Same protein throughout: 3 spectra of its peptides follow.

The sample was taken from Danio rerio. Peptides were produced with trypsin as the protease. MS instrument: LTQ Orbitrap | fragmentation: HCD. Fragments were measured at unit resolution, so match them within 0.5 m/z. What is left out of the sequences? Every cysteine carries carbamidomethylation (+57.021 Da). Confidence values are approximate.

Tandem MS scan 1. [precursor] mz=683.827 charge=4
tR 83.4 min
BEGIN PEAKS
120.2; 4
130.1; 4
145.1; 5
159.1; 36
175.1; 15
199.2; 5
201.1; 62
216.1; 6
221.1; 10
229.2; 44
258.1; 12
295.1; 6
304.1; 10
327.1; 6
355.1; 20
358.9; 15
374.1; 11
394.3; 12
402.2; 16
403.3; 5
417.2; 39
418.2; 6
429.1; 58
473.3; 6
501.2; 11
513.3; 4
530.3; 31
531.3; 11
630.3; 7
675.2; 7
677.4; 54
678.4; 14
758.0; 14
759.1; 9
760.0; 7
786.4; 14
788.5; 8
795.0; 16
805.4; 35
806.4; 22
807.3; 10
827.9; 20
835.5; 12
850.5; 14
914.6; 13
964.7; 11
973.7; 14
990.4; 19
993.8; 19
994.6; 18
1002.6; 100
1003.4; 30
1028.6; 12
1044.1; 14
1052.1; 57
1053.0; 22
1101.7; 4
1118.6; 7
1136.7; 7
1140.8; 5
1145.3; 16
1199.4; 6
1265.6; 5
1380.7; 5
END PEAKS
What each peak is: {"175.1": "y1", "304.1": "y2", "417.2": "y3", "530.3": "y4", "677.4": "y5", "805.4": "y6", "990.4": "y8", "1118.6": "y9", "1265.6": "y10", "1380.7": "y11", "827.9": "y13++", "1002.6": "y16++", "1052.1": "y17++", "1145.3": "y18++", "835.5": "y21+++", "229.2": "b2", "630.3": "b6", "786.4": "b8", "964.7": "b17++", "1028.6": "b18++", "513.3": "y4-NH3", "788.5": "y6-NH3", "355.1": "b4-H2O", "201.1": "a2", "120.2": "Imm-F", "159.1": "Imm-W", "418.2": "y3 isotope", "531.3": "y4 isotope", "678.4": "y5 isotope", "806.4": "y6 isotope"}
Candidate sequences: {"VESGAWVGYEHHDFQGQQFILER": 0.99}

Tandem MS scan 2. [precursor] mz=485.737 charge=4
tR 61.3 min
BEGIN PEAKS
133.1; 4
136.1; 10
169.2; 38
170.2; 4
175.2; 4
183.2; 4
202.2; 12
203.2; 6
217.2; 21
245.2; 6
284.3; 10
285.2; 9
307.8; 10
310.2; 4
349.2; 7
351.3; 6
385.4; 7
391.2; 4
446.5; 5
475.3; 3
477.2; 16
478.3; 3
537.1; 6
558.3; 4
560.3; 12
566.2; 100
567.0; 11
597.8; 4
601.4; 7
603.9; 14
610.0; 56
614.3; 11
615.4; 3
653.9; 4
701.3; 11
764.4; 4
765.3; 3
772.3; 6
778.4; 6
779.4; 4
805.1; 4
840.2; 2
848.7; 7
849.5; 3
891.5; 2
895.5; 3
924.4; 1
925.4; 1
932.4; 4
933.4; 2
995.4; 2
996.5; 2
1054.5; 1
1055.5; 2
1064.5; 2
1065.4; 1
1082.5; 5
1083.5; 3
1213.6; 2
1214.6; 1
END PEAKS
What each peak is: {"175.2": "y1", "349.2": "y3", "477.2": "y4", "614.3": "y5", "307.8": "y5++", "701.3": "y6", "351.3": "y6++", "772.3": "y7", "932.4": "y8", "805.1": "y13++", "848.7": "y14++", "566.2": "y14+++", "610.0": "y15+++", "217.2": "a2", "560.3": "b14+++ or y14-H2O+++", "603.9": "y15-H2O+++ or y15-NH3+++", "136.1": "Imm-Y", "478.3": "y4 isotope", "615.4": "y5 isotope", "933.4": "y8 isotope"}
Candidate sequences: {"LMSFRPIYCASHQSSR": 0.99}

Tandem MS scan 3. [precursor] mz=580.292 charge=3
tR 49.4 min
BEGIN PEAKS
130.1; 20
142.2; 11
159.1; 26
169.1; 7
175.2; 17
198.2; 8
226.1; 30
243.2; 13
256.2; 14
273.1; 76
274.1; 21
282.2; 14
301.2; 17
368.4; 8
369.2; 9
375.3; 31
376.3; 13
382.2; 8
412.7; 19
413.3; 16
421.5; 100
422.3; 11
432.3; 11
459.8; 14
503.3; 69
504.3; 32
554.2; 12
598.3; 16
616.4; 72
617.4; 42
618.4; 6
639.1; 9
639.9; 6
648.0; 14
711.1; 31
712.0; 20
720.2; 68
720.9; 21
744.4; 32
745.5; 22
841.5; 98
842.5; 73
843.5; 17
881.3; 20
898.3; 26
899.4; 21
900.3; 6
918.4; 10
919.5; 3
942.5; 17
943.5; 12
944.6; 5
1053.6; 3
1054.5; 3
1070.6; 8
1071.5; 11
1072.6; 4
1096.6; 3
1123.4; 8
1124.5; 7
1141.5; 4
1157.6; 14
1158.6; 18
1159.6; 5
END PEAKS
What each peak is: {"175.2": "y1", "375.3": "y3", "503.3": "y4", "616.4": "y5", "744.4": "y6", "841.5": "y7", "421.5": "y7++", "942.5": "y8", "1070.6": "y9", "1157.6": "y10", "648.0": "y11++", "432.3": "y11+++", "720.2": "y13++", "301.2": "b2", "898.3": "b8", "1123.4": "b10", "1053.6": "y9-NH3", "273.1": "a2", "159.1": "Imm-W", "943.5": "y8 isotope", "1124.5": "b10 isotope"}
Candidate sequences: {"NWGSHSQTPQIQSIR": 0.99}

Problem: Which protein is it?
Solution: Crystallin, beta A1, like 1 (cryba1l1, A0A8M1N5I8).

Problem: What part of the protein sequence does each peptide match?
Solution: VESGAWVGYEHHDFQGQQFILER (61-83), LMSFRPIYCASHQSSR (103-118), NWGSHSQTPQIQSIR (190-204).

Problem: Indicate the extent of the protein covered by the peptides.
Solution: 54 of 208 residues, which is 26%.